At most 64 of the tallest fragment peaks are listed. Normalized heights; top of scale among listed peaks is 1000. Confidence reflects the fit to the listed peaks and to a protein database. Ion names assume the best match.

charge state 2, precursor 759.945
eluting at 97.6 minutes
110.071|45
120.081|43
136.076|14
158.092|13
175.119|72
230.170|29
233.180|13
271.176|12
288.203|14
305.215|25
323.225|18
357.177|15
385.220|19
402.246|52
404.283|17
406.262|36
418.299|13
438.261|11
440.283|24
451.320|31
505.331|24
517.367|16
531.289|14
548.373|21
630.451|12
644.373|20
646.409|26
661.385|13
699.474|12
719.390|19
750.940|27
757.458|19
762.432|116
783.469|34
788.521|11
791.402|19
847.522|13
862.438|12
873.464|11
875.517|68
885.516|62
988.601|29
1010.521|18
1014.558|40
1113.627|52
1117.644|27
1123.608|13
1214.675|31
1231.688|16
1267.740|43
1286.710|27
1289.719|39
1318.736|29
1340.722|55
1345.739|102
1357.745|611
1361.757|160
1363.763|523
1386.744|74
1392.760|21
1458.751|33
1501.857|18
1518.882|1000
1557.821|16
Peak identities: 158.092: y1-17, 175.119: y1, 271.176: y2-17, 288.203: y2, 305.215: cleaved tag, 385.220: y3-17, 402.246: y3, 406.262: a1, 531.289: y4, 644.373: y5, 750.940: p-18^2, 757.458: y6, 762.432: b4, 847.522: a5, 875.517: b5, 885.516: y7, 988.601: b6, 1117.644: b7, 1231.688: b8, 1518.882: p
Best candidate: [TMTpro]-ELSQLLENIR [45%]; alternatively [TMTpro]-ELSQLLNEIR [25%]
These differ by one swap of neighbours.
Observed mass: 1517.875 Da

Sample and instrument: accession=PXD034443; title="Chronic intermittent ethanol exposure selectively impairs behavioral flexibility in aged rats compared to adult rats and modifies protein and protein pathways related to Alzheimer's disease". Species sampled: Rattus norvegicus. Sample conditions: material: hippocampus; time: young adult (8 weeks old at start); tmt mix: ethanol gavage and water gavage rats; fraction: 7. Proteins were subjected to digestion with trypsin. Acquisition was done on Q Exactive HF.